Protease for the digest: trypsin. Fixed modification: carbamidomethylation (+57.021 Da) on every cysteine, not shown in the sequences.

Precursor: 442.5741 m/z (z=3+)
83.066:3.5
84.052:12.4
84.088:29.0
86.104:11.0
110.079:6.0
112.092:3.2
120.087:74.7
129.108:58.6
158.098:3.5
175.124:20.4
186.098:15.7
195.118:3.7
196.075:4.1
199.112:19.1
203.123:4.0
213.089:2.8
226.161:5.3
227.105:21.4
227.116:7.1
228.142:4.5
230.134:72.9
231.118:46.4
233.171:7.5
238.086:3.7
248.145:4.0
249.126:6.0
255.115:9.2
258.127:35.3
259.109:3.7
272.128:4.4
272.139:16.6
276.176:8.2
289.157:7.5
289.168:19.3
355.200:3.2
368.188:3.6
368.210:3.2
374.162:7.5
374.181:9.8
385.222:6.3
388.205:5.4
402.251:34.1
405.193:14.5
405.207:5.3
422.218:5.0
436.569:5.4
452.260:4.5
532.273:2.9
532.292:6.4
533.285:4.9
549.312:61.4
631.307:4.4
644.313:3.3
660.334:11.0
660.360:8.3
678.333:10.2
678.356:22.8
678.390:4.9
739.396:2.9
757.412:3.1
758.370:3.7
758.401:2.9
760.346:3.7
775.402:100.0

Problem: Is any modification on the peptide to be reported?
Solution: No reportable modification.

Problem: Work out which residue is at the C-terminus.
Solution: The residue is arginine (R).

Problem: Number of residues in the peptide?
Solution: Peptide length = 10 residues.

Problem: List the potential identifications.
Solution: QFFKPEFLNR
Chance of being right: 0.99

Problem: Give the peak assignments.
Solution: y6 775.402, y4 549.312, b2-H2O 258.127, y3 402.251, y5 678.356, int PE 227.105, y1 175.124, y2-NH3 272.139, b3-H2O 405.193, y5-H2O 660.334, y2 289.157, y4-NH3 532.292, y3-NH3 385.222, y6++ 388.205, p-H2O+++ 436.569, b4-H2O 533.285, y7++ 452.260, b5-NH3 631.307, a2 248.145, y6-NH3 758.370, b6-NH3 760.346, b2-NH3 259.109, y1-NH3 158.098, int KPE 355.200, y6-H2O 757.412

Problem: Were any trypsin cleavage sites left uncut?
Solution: Count: 0.

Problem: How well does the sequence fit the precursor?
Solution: Theory gives m/z 442.5715; the error is then +5.8 ppm.